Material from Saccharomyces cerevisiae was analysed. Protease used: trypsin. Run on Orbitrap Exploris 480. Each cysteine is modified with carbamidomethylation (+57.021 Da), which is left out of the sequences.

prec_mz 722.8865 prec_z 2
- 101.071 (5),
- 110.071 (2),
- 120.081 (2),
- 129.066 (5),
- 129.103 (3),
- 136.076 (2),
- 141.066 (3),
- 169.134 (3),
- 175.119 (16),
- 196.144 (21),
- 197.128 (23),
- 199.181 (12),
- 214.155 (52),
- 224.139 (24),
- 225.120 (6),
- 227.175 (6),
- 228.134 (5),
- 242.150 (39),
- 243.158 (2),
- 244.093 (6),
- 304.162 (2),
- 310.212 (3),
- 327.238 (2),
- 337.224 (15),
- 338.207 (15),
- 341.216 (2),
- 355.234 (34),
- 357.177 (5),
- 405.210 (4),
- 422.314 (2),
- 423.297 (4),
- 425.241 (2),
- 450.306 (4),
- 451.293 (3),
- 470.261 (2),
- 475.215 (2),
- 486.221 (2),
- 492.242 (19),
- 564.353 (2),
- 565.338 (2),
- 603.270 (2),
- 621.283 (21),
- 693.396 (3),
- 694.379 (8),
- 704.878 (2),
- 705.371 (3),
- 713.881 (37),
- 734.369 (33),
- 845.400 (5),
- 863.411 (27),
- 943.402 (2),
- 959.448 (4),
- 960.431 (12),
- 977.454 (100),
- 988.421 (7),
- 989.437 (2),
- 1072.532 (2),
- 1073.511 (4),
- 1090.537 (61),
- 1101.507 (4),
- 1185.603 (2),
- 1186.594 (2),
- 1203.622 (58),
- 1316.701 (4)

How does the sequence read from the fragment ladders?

From precursor m/z 722.8865 and charge 2+, the neutral mass comes to 1443.758 Da.

y ladder as read from the C-terminus, with water plus a proton (19.018) as the base:
y1 175.119: +156.101 = R
y2 304.162: +129.043 = E
y3 405.210: +101.048 = T
y4 492.242: +87.032 = S
y5 621.283: +129.041 = E
y6 734.369: +113.086 = L/I
y7 863.411: +129.042 = E
y8 977.454: +114.043 = N
y9 1090.537: +113.083 = L/I
y10 1203.622: +113.085 = L/I
y11 1316.701: +113.079 = L/I
Going from the last y ion to the whole peptide (MH+): 128.06 = Q

The b series is read from the N-terminus and starts from a proton (1.007):
b2 242.150: +241.143 = tentatively L/I + Q, order unknown
b3 355.234: +113.084 = L/I

Spectrum assigned to QLLINELESTER (calc. 1443.757 Da). Telling L from I takes more than these masses.

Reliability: 99%
Assigned peaks: y1 (175.119), y2 (304.162), y3 (405.210), y4 (492.242), y5 (621.283), y6 (734.369), y7 (863.411), y8 (977.454), y9 (1090.537), y10 (1203.622), y11 (1316.701), b2 (242.150), b3 (355.234), y4-NH3 (475.215), y5-H2O (603.270), y7-H2O (845.400), y8-H2O (959.448), y8-NH3 (960.431), y9-H2O (1072.532), y9-NH3 (1073.511), y10-H2O (1185.603), y10-NH3 (1186.594), b2-H2O (224.139), b2-NH3 (225.120), b3-H2O (337.224), b3-NH3 (338.207), b4-H2O (450.306), b4-NH3 (451.293), b5-H2O (564.353), b5-NH3 (565.338), b6-H2O (693.396), b6-NH3 (694.379), a1 (101.071), a2 (214.155), a3 (327.238), prec-H2O^2 (713.881), internal LL-CO (199.181), internal LL (227.175), internal IN (228.134), internal NE (244.093), internal LIN (341.216), internal INE (357.177), internal LINE (470.261), internal NELE (486.221)